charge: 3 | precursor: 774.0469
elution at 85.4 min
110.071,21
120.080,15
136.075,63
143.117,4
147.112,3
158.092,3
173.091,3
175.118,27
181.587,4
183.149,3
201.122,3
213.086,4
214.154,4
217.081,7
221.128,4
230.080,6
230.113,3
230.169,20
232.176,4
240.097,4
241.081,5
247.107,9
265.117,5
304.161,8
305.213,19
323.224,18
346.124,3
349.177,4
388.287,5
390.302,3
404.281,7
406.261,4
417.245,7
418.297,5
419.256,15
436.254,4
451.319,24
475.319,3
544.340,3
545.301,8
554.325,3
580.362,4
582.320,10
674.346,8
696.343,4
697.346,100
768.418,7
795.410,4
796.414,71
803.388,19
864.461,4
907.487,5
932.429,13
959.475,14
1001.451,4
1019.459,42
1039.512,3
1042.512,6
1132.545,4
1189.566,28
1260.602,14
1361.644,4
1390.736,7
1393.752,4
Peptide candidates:
  [TMTpro]-NYDVYTAGLSEEEQLER - confident
Modifications: a TMTpro tag on the N-terminus
Formula: C94[13C]7H155N23[15N]2O37
Explained intensity: 71%
Bonds covered: 16 of 16
Protein match: Rhomboid-related protein 4 (Rhbdd1, Q8BHC7)
Residues: 260-276
Organism: Mus musculus
Measured neutral mass: 2319.119 Da
Residues the ladder does not order: none
Peaks accounted for:
136.075	imm. Y
158.092	y(1)-NH3
173.091	internal-TA
175.118	y(1)
201.122	internal-LS
217.081	internal-SE
230.113	internal-TAG
247.107	internal-YT-H2O
265.117	internal-YT
304.161	y(2)
305.213	intact tag
346.124	internal-SEE
417.245	y(3)
419.256	b(1)
545.301	y(4)
554.325	a(2)
582.320	b(2)
674.346	y(5)
697.346	b(3)
768.418	a(4)
796.414	b(4)
803.388	y(6)
932.429	y(7)
959.475	b(5)
1001.451	y(8)-H2O
1019.459	y(8)
1042.512	b(6)-H2O
1132.545	y(9)
1189.566	y(10)
1260.602	y(11)
1361.644	y(12)

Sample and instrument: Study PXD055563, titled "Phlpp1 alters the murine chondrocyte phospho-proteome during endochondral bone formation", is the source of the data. Species: Mus musculus. Sample details: material: chondrocytes; extract: total protein (unenriched); fraction: 12. Protein cleavage by trypsin. The instrument was Orbitrap Fusion Lumos.